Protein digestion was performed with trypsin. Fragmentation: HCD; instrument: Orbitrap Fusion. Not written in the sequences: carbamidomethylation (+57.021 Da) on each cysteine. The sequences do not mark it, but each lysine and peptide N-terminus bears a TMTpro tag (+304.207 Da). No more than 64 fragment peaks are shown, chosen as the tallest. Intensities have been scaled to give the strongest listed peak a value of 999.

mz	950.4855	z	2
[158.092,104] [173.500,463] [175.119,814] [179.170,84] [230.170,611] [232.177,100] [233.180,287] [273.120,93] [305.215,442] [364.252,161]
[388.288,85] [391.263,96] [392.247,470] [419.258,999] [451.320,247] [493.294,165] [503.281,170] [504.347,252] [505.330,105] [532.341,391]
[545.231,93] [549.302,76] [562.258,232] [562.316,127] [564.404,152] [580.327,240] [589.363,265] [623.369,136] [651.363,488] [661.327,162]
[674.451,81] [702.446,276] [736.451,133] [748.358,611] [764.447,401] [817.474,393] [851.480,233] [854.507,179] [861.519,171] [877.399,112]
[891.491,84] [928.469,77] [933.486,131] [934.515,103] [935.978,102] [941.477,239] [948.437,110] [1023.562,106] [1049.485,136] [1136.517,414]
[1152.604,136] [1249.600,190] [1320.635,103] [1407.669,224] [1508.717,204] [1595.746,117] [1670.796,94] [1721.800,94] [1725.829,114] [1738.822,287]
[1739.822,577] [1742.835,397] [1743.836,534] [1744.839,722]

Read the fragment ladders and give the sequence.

Converting the precursor at m/z 950.4855 (2+) to neutral mass gives 1898.956 Da.

The y ladder begins at 19.018 (water plus a proton) and is read from the C-terminus:
y1 175.119: +156.101 = R
y(n) 562.258: +387.139 = a gap that this step does not resolve
y(n) 661.327: +99.069 = V
y(n) 748.358: +87.031 = S
y(n) 877.399: +129.041 = E
y(n) 948.437: +71.038 = A
y(n) 1049.485: +101.048 = T
y(n) 1136.517: +87.032 = S
y(n) 1249.600: +113.083 = L/I
y(n) 1320.635: +71.035 = A
y(n) 1407.669: +87.034 = S
y(n) 1508.717: +101.048 = T
Intact peptide (MH+) less the final y ion: 391.25 = S with the terminal +304.21

b series, read from the N-terminus, starting from a proton (1.007):
b1 392.247: +391.240 = S with the terminal +304.21
b2 493.294: +101.047 = T
b3 580.327: +87.033 = S
b4 651.363: +71.036 = A
b5 764.447: +113.084 = L/I
b6 851.480: +87.033 = S
b8 1023.562: +172.082 = a gap consistent with A + T
b9 1152.604: +129.042 = E

Sequence with mass gaps: STSALSTAESV(387.139 Da)R. L = Leu or Ile.

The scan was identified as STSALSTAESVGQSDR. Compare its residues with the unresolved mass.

GQSD accounts for the 387.139 gap (calc. 387.139).
Calculated mass 1898.951 Da; observed 1898.956 Da.

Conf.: firm
Peak assignments: y1-NH3 at 158.092; y1 at 175.119; y2-NH3 at 273.120; tag ion at 305.215; a1 at 364.252; b1 at 392.247; b2 at 493.294; y5-NH3 at 545.231; y5 at 562.258; b3-H2O at 562.316; b3 at 580.327; a4 at 623.369; b4 at 651.363; y6 at 661.327; a5 at 736.451; y7 at 748.358; b5 at 764.447; b6 at 851.480; y8 at 877.399; b7-H2O at 934.515; prec-H2O^2 at 941.477; y9 at 948.437; b8 at 1023.562; y10 at 1049.485; y11 at 1136.517; b9 at 1152.604; y12 at 1249.600; y13 at 1320.635; y14 at 1407.669; y15 at 1508.717